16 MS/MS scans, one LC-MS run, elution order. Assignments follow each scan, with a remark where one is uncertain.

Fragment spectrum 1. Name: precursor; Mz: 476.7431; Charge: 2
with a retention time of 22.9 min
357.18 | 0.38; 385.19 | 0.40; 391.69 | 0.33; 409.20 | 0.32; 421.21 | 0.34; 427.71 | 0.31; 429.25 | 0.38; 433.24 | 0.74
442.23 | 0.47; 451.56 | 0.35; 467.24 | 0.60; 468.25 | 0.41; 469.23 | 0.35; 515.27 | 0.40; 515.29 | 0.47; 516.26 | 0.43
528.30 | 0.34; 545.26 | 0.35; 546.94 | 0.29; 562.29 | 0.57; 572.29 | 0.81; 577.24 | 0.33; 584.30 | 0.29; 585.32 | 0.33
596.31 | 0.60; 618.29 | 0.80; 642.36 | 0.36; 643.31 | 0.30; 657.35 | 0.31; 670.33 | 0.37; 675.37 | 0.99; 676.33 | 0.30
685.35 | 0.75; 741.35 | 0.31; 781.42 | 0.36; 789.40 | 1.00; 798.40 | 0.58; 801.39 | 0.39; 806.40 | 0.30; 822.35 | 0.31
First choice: YNIETQGK
ID confidence: 0.99
Alternatives: n/a
Molecular formula: C41H65N11O15 | Bonds covered: 4 of 7 | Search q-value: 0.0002 | Neutral mass: 951.472 Da | Residues the ladder does not order: T5-K8
Peak labels:
357.18 | 0.38 unknown; 385.19 | 0.40 unknown; 391.69 | 0.33 unknown; 409.20 | 0.32 unknown; 421.21 | 0.34 unknown; 427.71 | 0.31 unknown; 429.25 | 0.38 unknown; 433.24 | 0.74 y4
442.23 | 0.47 unknown; 451.56 | 0.35 unknown; 467.24 | 0.60 unknown; 468.25 | 0.41 unknown; 469.23 | 0.35 unknown; 515.27 | 0.40 unknown; 515.29 | 0.47 unknown; 516.26 | 0.43 unknown
528.30 | 0.34 unknown; 545.26 | 0.35 y5-NH3; 546.94 | 0.29 unknown; 562.29 | 0.57 y5; 572.29 | 0.81 unknown; 577.24 | 0.33 unknown; 584.30 | 0.29 unknown; 585.32 | 0.33 unknown
596.31 | 0.60 unknown; 618.29 | 0.80 unknown; 642.36 | 0.36 unknown; 643.31 | 0.30 unknown; 657.35 | 0.31 y6-H2O; 670.33 | 0.37 unknown; 675.37 | 0.99 y6; 676.33 | 0.30 unknown
685.35 | 0.75 unknown; 741.35 | 0.31 unknown; 781.42 | 0.36 unknown; 789.40 | 1.00 y7; 798.40 | 0.58 unknown; 801.39 | 0.39 unknown; 806.40 | 0.30 unknown; 822.35 | 0.31 unknown

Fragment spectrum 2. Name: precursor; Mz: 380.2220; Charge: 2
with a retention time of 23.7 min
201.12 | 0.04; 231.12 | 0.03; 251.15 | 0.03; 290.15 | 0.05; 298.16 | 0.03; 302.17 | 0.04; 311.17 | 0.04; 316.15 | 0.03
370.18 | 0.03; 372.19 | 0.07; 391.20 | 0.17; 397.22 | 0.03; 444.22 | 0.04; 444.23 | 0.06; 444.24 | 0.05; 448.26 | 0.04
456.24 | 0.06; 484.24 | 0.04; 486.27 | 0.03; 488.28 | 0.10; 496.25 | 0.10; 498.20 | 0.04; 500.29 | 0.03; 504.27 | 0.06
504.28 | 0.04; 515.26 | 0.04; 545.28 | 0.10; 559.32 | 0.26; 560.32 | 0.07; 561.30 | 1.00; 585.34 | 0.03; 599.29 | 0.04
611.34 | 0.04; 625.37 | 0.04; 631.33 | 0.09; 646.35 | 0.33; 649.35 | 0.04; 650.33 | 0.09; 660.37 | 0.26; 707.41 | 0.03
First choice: VVGIESR
ID confidence: 0.80
Alternatives: n/a
Neutral mass: 758.429 Da
Peak labels:
201.12 | 0.04 unknown; 231.12 | 0.03 unknown; 251.15 | 0.03 unknown; 290.15 | 0.05 unknown; 298.16 | 0.03 unknown; 302.17 | 0.04 unknown; 311.17 | 0.04 unknown; 316.15 | 0.03 unknown
370.18 | 0.03 unknown; 372.19 | 0.07 unknown; 391.20 | 0.17 y3; 397.22 | 0.03 unknown; 444.22 | 0.04 unknown; 444.23 | 0.06 unknown; 444.24 | 0.05 unknown; 448.26 | 0.04 unknown
456.24 | 0.06 unknown; 484.24 | 0.04 unknown; 486.27 | 0.03 y4-H2O; 488.28 | 0.10 unknown; 496.25 | 0.10 unknown; 498.20 | 0.04 unknown; 500.29 | 0.03 unknown; 504.27 | 0.06 unknown
504.28 | 0.04 y4; 515.26 | 0.04 unknown; 545.28 | 0.10 unknown; 559.32 | 0.26 unknown; 560.32 | 0.07 unknown; 561.30 | 1.00 y5; 585.34 | 0.03 unknown; 599.29 | 0.04 unknown
611.34 | 0.04 unknown; 625.37 | 0.04 unknown; 631.33 | 0.09 unknown; 646.35 | 0.33 unknown; 649.35 | 0.04 unknown; 650.33 | 0.09 unknown; 660.37 | 0.26 y6; 707.41 | 0.03 unknown

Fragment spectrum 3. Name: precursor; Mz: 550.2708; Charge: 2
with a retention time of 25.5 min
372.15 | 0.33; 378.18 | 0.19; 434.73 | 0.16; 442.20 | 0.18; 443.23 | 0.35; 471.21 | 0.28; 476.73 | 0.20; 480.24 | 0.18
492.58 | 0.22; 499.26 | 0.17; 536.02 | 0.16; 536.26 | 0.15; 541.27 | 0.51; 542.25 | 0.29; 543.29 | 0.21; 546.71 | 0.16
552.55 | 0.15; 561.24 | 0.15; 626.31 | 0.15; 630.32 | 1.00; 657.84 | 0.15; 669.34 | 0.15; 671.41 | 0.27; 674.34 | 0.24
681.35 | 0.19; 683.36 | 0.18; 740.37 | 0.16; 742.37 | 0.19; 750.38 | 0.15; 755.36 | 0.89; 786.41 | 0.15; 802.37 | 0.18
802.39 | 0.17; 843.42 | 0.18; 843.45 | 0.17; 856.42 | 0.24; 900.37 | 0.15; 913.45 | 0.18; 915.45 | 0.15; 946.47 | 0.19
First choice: no reliable match
Neutral mass: 1098.527 Da

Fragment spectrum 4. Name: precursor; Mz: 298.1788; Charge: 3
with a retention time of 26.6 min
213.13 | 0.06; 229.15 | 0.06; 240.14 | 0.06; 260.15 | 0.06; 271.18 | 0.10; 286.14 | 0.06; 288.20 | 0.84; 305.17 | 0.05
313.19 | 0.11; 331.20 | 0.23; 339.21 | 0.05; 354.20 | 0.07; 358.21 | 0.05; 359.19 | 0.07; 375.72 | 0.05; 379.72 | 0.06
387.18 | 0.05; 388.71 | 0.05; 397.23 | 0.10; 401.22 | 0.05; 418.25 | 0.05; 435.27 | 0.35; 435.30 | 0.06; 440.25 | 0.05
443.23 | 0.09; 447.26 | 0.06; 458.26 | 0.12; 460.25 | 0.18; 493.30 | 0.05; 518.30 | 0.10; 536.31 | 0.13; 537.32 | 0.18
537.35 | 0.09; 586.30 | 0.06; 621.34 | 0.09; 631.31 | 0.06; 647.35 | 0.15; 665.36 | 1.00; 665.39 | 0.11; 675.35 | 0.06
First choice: no reliable match
Neutral mass: 891.515 Da

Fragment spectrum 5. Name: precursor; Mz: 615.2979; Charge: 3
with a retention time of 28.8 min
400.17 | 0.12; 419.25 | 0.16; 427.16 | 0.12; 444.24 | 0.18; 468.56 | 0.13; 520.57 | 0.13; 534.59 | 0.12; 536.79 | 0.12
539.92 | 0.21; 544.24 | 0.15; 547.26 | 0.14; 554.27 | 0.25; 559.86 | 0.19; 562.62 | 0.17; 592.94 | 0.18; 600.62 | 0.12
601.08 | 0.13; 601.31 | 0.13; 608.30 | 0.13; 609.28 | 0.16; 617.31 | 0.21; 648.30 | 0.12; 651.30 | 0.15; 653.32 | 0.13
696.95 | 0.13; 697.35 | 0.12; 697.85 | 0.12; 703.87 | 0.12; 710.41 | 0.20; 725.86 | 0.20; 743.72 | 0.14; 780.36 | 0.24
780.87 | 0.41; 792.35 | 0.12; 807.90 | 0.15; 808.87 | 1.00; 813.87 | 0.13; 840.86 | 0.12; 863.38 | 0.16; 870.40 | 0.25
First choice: NLGPGTPDTKPDPDEYK
ID confidence: 0.90
Alternatives: n/a
Molecular formula: C80H122N20O30 | Bonds covered: 4 of 16 | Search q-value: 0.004 | Neutral mass: 1842.872 Da | Residues the ladder does not order: N1-L2, P4-K10, P11-D12, P13-K17
Peak labels:
400.17 | 0.12 unknown; 419.25 | 0.16 unknown; 427.16 | 0.12 unknown; 444.24 | 0.18 unknown; 468.56 | 0.13 unknown; 520.57 | 0.13 unknown; 534.59 | 0.12 unknown; 536.79 | 0.12 unknown
539.92 | 0.21 unknown; 544.24 | 0.15 unknown; 547.26 | 0.14 unknown; 554.27 | 0.25 unknown; 559.86 | 0.19 unknown; 562.62 | 0.17 unknown; 592.94 | 0.18 unknown; 600.62 | 0.12 unknown
601.08 | 0.13 unknown; 601.31 | 0.13 unknown; 608.30 | 0.13 unknown; 609.28 | 0.16 precursor-H2O(3+); 617.31 | 0.21 unknown; 648.30 | 0.12 unknown; 651.30 | 0.15 y5; 653.32 | 0.13 unknown
696.95 | 0.13 unknown; 697.35 | 0.12 unknown; 697.85 | 0.12 unknown; 703.87 | 0.12 unknown; 710.41 | 0.20 unknown; 725.86 | 0.20 unknown; 743.72 | 0.14 unknown; 780.36 | 0.24 y14(2+)
780.87 | 0.41 unknown; 792.35 | 0.12 unknown; 807.90 | 0.15 unknown; 808.87 | 1.00 y15(2+); 813.87 | 0.13 unknown; 840.86 | 0.12 b16-NH3(2+); 863.38 | 0.16 y7; 870.40 | 0.25 unknown

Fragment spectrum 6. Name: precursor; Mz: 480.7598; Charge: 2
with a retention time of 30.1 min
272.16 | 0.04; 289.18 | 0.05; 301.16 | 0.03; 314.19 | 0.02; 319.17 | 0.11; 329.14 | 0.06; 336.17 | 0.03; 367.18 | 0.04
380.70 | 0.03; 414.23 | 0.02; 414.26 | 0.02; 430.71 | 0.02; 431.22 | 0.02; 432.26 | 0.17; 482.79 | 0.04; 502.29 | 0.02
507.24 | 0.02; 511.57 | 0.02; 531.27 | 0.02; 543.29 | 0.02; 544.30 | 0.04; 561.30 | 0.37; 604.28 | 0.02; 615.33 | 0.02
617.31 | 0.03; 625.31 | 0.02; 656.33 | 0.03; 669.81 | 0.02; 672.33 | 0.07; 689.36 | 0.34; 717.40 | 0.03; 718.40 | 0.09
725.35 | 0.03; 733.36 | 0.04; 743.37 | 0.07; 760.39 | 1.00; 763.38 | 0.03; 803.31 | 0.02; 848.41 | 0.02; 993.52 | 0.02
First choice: SIAQELGSR
ID confidence: 0.99
Alternatives: n/a
Molecular formula: C39H69N13O15 | Bonds covered: 5 of 8 | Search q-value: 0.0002 | Neutral mass: 959.505 Da | Residues the ladder does not order: S1-I2, G7-R9
Peak labels:
272.16 | 0.04 b3; 289.18 | 0.05 unknown; 301.16 | 0.03 y3-H2O; 314.19 | 0.02 unknown; 319.17 | 0.11 y3; 329.14 | 0.06 int AQE; 336.17 | 0.03 y6-H2O(2+); 367.18 | 0.04 unknown
380.70 | 0.03 y7(2+); 414.23 | 0.02 unknown; 414.26 | 0.02 unknown; 430.71 | 0.02 unknown; 431.22 | 0.02 unknown; 432.26 | 0.17 y4; 482.79 | 0.04 unknown; 502.29 | 0.02 unknown
507.24 | 0.02 unknown; 511.57 | 0.02 unknown; 531.27 | 0.02 unknown; 543.29 | 0.02 y5-H2O; 544.30 | 0.04 unknown; 561.30 | 0.37 y5; 604.28 | 0.02 unknown; 615.33 | 0.02 unknown
617.31 | 0.03 unknown; 625.31 | 0.02 b6-NH3; 656.33 | 0.03 unknown; 669.81 | 0.02 unknown; 672.33 | 0.07 y6-NH3; 689.36 | 0.34 y6; 717.40 | 0.03 unknown; 718.40 | 0.09 unknown
725.35 | 0.03 unknown; 733.36 | 0.04 unknown; 743.37 | 0.07 y7-NH3; 760.39 | 1.00 y7; 763.38 | 0.03 unknown; 803.31 | 0.02 unknown; 848.41 | 0.02 unknown; 993.52 | 0.02 unknown

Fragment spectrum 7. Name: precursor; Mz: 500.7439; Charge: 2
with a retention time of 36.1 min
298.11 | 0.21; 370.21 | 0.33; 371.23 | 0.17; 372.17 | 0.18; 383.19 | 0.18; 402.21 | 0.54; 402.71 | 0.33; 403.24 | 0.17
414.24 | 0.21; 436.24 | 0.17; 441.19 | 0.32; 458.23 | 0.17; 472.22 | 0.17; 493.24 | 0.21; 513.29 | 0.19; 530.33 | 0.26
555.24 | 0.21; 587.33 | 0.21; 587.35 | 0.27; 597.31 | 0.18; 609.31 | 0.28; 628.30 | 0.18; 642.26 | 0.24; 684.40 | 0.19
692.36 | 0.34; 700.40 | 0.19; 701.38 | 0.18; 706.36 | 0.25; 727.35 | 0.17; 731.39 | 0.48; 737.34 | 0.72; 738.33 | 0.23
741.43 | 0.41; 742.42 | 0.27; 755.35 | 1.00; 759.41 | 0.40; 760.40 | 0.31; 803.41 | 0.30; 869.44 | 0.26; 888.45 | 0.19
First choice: no peptide assigned
Neutral mass: 999.473 Da

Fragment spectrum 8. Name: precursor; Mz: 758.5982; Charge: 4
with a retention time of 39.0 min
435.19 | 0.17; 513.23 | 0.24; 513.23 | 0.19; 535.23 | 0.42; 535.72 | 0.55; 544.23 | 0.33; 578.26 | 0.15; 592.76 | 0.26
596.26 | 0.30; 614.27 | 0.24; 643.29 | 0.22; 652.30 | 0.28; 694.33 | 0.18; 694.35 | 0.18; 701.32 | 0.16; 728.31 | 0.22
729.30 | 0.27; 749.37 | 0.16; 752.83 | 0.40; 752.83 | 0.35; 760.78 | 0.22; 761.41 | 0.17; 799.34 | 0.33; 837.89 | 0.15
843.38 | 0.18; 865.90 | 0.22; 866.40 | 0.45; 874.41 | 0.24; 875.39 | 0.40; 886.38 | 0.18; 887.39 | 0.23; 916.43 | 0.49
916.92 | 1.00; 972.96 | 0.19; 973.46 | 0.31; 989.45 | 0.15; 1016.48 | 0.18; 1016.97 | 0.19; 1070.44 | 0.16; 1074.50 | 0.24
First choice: no peptide assigned
Neutral mass: 3030.364 Da

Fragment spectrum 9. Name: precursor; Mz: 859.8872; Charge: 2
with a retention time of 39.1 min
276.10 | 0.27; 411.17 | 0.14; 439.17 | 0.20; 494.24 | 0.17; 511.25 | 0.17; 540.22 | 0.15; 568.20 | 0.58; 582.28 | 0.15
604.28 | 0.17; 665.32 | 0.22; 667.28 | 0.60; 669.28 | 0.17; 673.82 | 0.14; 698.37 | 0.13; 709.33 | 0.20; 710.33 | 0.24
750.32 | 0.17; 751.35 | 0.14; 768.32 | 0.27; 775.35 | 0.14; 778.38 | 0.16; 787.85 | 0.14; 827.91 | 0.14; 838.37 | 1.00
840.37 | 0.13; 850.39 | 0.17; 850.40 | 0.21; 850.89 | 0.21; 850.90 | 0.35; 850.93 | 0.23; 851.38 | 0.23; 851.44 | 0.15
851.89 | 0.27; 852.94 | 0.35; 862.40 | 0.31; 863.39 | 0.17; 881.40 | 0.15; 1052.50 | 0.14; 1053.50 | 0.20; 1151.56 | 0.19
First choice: unidentified
Neutral mass: 1717.760 Da

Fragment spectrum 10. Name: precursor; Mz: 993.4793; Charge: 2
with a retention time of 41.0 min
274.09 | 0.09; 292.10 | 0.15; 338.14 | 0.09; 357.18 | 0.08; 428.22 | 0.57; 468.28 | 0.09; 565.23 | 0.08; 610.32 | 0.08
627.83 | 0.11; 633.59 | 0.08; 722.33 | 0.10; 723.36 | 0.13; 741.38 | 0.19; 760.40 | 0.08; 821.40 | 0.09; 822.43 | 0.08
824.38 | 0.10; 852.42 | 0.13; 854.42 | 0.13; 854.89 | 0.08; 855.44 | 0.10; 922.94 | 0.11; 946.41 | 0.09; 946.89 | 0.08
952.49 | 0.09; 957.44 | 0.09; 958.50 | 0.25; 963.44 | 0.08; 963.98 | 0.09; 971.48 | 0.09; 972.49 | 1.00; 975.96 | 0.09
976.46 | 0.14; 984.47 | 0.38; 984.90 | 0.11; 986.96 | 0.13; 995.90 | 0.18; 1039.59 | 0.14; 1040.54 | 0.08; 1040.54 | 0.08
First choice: unassigned
Neutral mass: 1984.944 Da

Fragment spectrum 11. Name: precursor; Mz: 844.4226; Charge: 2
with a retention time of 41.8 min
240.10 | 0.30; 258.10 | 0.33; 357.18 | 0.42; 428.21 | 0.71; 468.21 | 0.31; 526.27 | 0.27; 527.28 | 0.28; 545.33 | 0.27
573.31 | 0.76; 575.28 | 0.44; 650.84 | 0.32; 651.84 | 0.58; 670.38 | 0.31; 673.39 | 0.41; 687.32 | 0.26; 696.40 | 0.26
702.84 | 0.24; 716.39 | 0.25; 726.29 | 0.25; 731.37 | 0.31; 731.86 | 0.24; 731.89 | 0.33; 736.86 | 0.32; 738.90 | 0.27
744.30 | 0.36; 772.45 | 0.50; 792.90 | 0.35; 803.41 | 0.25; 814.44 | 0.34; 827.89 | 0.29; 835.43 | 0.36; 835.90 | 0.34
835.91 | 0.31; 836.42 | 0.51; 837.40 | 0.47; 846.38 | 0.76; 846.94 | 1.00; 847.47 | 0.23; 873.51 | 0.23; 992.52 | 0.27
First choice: EQVEEEATVQGILDK
ID confidence: 0.99
Alternatives: n/a
Molecular formula: C71H118N18O29 | Bonds covered: 7 of 14 | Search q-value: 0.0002 | Neutral mass: 1686.831 Da | Residues the ladder does not order: E1-Q2, G11-K15
Peak labels:
240.10 | 0.30 b2-H2O; 258.10 | 0.33 b2; 357.18 | 0.42 b3; 428.21 | 0.71 unknown; 468.21 | 0.31 b4-H2O; 526.27 | 0.27 unknown; 527.28 | 0.28 unknown; 545.33 | 0.27 y5
573.31 | 0.76 unknown; 575.28 | 0.44 unknown; 650.84 | 0.32 unknown; 651.84 | 0.58 unknown; 670.38 | 0.31 unknown; 673.39 | 0.41 y6; 687.32 | 0.26 unknown; 696.40 | 0.26 unknown
702.84 | 0.24 unknown; 716.39 | 0.25 unknown; 726.29 | 0.25 b6-H2O; 731.37 | 0.31 unknown; 731.86 | 0.24 unknown; 731.89 | 0.33 unknown; 736.86 | 0.32 unknown; 738.90 | 0.27 unknown
744.30 | 0.36 b6; 772.45 | 0.50 y7; 792.90 | 0.35 unknown; 803.41 | 0.25 unknown; 814.44 | 0.34 unknown; 827.89 | 0.29 unknown; 835.43 | 0.36 precursor-H2O(2+); 835.90 | 0.34 unknown
835.91 | 0.31 precursor-NH3(2+); 836.42 | 0.51 unknown; 837.40 | 0.47 unknown; 846.38 | 0.76 unknown; 846.94 | 1.00 unknown; 847.47 | 0.23 unknown; 873.51 | 0.23 y8; 992.52 | 0.27 unknown

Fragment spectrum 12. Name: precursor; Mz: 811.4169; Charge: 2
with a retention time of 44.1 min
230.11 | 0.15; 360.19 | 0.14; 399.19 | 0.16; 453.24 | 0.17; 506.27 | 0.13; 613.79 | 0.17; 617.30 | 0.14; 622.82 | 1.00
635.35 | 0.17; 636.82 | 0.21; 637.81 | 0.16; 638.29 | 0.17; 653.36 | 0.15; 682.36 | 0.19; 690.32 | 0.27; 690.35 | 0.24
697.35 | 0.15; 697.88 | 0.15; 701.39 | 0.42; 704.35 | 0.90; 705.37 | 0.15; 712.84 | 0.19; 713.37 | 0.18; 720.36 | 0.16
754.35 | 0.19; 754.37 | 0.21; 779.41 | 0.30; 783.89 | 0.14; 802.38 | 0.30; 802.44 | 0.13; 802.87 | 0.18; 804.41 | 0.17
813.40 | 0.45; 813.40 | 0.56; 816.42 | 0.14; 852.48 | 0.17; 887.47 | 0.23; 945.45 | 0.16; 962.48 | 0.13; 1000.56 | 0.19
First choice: unassigned
Neutral mass: 1620.819 Da

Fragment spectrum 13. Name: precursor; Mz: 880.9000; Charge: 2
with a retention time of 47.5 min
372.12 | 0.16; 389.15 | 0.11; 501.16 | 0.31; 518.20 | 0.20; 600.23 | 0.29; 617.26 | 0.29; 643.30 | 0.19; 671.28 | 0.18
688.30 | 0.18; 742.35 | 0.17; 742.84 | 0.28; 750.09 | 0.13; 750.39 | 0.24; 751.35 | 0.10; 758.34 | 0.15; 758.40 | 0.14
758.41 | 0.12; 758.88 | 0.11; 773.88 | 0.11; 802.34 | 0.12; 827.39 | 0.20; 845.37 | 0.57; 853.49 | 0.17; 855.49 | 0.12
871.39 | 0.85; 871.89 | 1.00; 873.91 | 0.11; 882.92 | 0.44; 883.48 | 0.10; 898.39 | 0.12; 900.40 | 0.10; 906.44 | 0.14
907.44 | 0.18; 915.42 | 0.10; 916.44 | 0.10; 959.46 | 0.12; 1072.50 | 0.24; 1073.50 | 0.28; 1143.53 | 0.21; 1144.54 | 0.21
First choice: QMEEVANISDYFADK picked at isotope +1
ID confidence: 0.90
Alternatives: n/a
Molecular formula: C76H114N18O28S | Bonds covered: 8 of 14 | Neutral mass: 1759.785 Da (M+1 peak) | Residues the ladder does not order: Q1-E3, Y11-K15
Peak labels:
372.12 | 0.16 b3-NH3; 389.15 | 0.11 b3; 501.16 | 0.31 b4-NH3; 518.20 | 0.20 b4; 600.23 | 0.29 b5-NH3; 617.26 | 0.29 b5; 643.30 | 0.19 y5; 671.28 | 0.18 b6-NH3
688.30 | 0.18 b6; 742.35 | 0.17 y13-NH3(2+); 742.84 | 0.28 y13-NH3(2+) iso1; 750.09 | 0.13 unknown; 750.39 | 0.24 unknown; 751.35 | 0.10 unknown; 758.34 | 0.15 y6; 758.40 | 0.14 unknown
758.41 | 0.12 unknown; 758.88 | 0.11 unknown; 773.88 | 0.11 unknown; 802.34 | 0.12 b7; 827.39 | 0.20 unknown; 845.37 | 0.57 y7; 853.49 | 0.17 unknown; 855.49 | 0.12 unknown
871.39 | 0.85 precursor-H2O(2+); 871.89 | 1.00 precursor-NH3(2+); 873.91 | 0.11 unknown; 882.92 | 0.44 unknown; 883.48 | 0.10 unknown; 898.39 | 0.12 b8-NH3; 900.40 | 0.10 unknown; 906.44 | 0.14 unknown
907.44 | 0.18 unknown; 915.42 | 0.10 b8; 916.44 | 0.10 unknown; 959.46 | 0.12 unknown; 1072.50 | 0.24 y9; 1073.50 | 0.28 y9 iso1; 1143.53 | 0.21 y10; 1144.54 | 0.21 y10 iso1

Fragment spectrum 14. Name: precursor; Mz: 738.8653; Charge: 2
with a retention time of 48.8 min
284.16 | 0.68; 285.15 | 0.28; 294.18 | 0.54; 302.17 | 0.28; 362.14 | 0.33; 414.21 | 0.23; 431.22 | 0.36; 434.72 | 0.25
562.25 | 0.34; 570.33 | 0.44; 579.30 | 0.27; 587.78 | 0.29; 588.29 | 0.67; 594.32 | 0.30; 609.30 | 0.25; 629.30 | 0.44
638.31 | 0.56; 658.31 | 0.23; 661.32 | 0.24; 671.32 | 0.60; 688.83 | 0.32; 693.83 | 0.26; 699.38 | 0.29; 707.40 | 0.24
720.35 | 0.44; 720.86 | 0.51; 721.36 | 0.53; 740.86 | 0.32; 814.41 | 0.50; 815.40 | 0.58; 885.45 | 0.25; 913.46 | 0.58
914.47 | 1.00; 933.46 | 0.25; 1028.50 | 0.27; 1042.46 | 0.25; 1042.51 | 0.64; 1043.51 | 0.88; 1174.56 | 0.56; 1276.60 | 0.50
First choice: not identified
Neutral mass: 1475.716 Da
Seems to contain ions of: VTTMEVDEYLFK, charge 2, m/z 737.86; its peaks: 294.18 (y2) | 562.25 (b5) | 570.33 (y4) | 661.32 (b6) | 699.38 (y5) | 913.46 (y7) | 1042.51 (y8)

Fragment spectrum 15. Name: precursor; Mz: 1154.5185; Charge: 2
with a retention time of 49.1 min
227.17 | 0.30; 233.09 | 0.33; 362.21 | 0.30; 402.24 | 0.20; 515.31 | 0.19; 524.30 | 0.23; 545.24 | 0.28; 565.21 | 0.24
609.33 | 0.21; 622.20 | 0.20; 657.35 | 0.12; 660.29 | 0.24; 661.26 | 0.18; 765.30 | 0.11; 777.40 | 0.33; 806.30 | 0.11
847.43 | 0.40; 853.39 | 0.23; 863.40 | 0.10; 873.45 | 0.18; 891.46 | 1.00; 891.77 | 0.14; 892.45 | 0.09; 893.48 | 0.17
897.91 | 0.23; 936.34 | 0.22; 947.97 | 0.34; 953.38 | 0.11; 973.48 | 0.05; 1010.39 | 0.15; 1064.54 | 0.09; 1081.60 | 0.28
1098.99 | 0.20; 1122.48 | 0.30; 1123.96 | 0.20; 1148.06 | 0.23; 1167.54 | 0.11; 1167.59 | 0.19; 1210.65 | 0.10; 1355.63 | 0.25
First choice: IDGDNYSGMGMYIPNSFTTPK
ID confidence: 0.90
Alternatives: n/a
Molecular formula: C101H150N24O34S2 | Bonds covered: 5 of 20 | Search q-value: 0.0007 | Neutral mass: 2307.022 Da | Residues the ladder does not order: I1-S7, G8-M9, Y12-I13, P14-K21
Peak labels:
227.17 | 0.30 unknown; 233.09 | 0.33 unknown; 362.21 | 0.30 unknown; 402.24 | 0.20 unknown; 515.31 | 0.19 unknown; 524.30 | 0.23 unknown; 545.24 | 0.28 unknown; 565.21 | 0.24 unknown
609.33 | 0.21 unknown; 622.20 | 0.20 unknown; 657.35 | 0.12 unknown; 660.29 | 0.24 unknown; 661.26 | 0.18 unknown; 765.30 | 0.11 b7; 777.40 | 0.33 unknown; 806.30 | 0.11 unknown
847.43 | 0.40 unknown; 853.39 | 0.23 unknown; 863.40 | 0.10 unknown; 873.45 | 0.18 y8-H2O; 891.46 | 1.00 y8; 891.77 | 0.14 unknown; 892.45 | 0.09 unknown; 893.48 | 0.17 unknown
897.91 | 0.23 unknown; 936.34 | 0.22 b9-NH3; 947.97 | 0.34 unknown; 953.38 | 0.11 b9; 973.48 | 0.05 unknown; 1010.39 | 0.15 b10; 1064.54 | 0.09 unknown; 1081.60 | 0.28 unknown
1098.99 | 0.20 unknown; 1122.48 | 0.30 unknown; 1123.96 | 0.20 unknown; 1148.06 | 0.23 unknown; 1167.54 | 0.11 unknown; 1167.59 | 0.19 y10; 1210.65 | 0.10 unknown; 1355.63 | 0.25 unknown

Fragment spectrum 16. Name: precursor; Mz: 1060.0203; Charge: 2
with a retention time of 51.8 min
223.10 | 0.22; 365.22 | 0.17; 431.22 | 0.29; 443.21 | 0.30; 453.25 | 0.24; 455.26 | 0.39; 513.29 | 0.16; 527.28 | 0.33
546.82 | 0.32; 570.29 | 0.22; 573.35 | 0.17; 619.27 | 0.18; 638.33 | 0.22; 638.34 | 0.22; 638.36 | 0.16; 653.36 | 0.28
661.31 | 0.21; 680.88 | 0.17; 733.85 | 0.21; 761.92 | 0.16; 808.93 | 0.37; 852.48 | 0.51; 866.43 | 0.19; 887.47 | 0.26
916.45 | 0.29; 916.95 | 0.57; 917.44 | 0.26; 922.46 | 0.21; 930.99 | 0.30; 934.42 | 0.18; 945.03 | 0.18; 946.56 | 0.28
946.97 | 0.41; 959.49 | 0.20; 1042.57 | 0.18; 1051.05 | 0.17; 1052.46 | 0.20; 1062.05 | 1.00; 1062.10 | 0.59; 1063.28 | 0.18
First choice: LGNAVDPFGAIEQYGSDPLR
ID confidence: 0.60
Alternatives: n/a
Neutral mass: 2118.026 Da
Peak labels:
223.10 | 0.22 unknown; 365.22 | 0.17 unknown; 431.22 | 0.29 unknown; 443.21 | 0.30 unknown; 453.25 | 0.24 unknown; 455.26 | 0.39 b5; 513.29 | 0.16 unknown; 527.28 | 0.33 unknown
546.82 | 0.32 unknown; 570.29 | 0.22 b6; 573.35 | 0.17 unknown; 619.27 | 0.18 unknown; 638.33 | 0.22 unknown; 638.34 | 0.22 unknown; 638.36 | 0.16 unknown; 653.36 | 0.28 unknown
661.31 | 0.21 unknown; 680.88 | 0.17 unknown; 733.85 | 0.21 unknown; 761.92 | 0.16 unknown; 808.93 | 0.37 unknown; 852.48 | 0.51 unknown; 866.43 | 0.19 unknown; 887.47 | 0.26 unknown
916.45 | 0.29 unknown; 916.95 | 0.57 unknown; 917.44 | 0.26 y8-H2O; 922.46 | 0.21 unknown; 930.99 | 0.30 unknown; 934.42 | 0.18 unknown; 945.03 | 0.18 unknown; 946.56 | 0.28 unknown
946.97 | 0.41 unknown; 959.49 | 0.20 unknown; 1042.57 | 0.18 unknown; 1051.05 | 0.17 unknown; 1052.46 | 0.20 unknown; 1062.05 | 1.00 unknown; 1062.10 | 0.59 unknown; 1063.28 | 0.18 unknown

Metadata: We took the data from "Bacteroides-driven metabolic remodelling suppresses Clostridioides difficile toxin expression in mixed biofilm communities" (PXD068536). The sample was taken from Phocaeicola dorei CL02T00C15. The study asks how Bacteroides species change Clostridioides difficile toxin expression in mixed biofilms. Proteomics compares Phocaeicola (Bacteroides) dorei biofilms grown alone with biofilms co-cultured with C. difficile, three biological replicates each. Conditions of this sample: strain: CL02T00C15; medium: SAB+ broth. The protein sample was treated with trypsin for digestion. Tandem mass spectra were obtained on timsTOF Pro.